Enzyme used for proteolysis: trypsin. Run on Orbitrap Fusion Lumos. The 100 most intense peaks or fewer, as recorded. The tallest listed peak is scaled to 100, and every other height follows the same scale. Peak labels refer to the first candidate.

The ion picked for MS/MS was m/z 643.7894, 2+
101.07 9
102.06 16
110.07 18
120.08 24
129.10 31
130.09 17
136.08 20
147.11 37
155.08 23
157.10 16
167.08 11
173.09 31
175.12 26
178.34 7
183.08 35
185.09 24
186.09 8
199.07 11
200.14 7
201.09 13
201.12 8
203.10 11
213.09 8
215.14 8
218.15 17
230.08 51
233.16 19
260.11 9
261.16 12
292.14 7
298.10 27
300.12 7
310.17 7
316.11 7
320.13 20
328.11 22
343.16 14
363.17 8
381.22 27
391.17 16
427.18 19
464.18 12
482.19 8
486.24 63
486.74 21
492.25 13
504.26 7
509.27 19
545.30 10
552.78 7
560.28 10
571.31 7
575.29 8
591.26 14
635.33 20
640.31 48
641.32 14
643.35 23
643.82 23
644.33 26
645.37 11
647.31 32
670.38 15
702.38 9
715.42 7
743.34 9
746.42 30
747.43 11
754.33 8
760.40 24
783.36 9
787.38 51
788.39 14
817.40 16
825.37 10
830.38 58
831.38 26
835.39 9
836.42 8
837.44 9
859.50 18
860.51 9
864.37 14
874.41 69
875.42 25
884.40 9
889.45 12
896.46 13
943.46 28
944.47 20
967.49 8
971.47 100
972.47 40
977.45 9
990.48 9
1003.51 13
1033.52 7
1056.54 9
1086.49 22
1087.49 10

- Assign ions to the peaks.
    101.07 immonium Q
  102.06 a1
  120.08 immonium F
  129.10 y1-H2O
  130.09 y1-NH3
  136.08 immonium Y
  147.11 y1
  157.10 internal-PS-CO
  167.08 internal-PS-H2O
  173.09 a2
  183.08 b2-H2O
  185.09 internal-PS
  200.14 y2-H2O
  201.09 b2
  201.12 y2-NH3
  213.09 internal-DP
  218.15 y2
  260.11 internal-MQ
  298.10 b3-H2O
  300.12 internal-DPS
  316.11 b3
  381.22 y3
  482.19 b5-H2O
  486.24 y8++
  486.74 y8++ isotope
  492.25 y4-NH3
  509.27 y4
  591.26 internal-PSFMQ
  640.31 y5
  641.32 y5 isotope
  754.33 internal-PSFMQY
  787.38 y6
  788.39 y6 isotope
  874.41 y7
  875.42 y7 isotope
  971.47 y8
  972.47 y8 isotope
  1086.49 y9
  1087.49 y9 isotope

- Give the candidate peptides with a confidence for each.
    EADPSFMQYAK (confidence 99%)
Likely co-fragmented peptide: KVDVEVISATELSEQQR (3+, m/z 644.34): y1 175.12, y4 560.28, b5 571.31, y5 647.31, b6 670.38, y6 760.40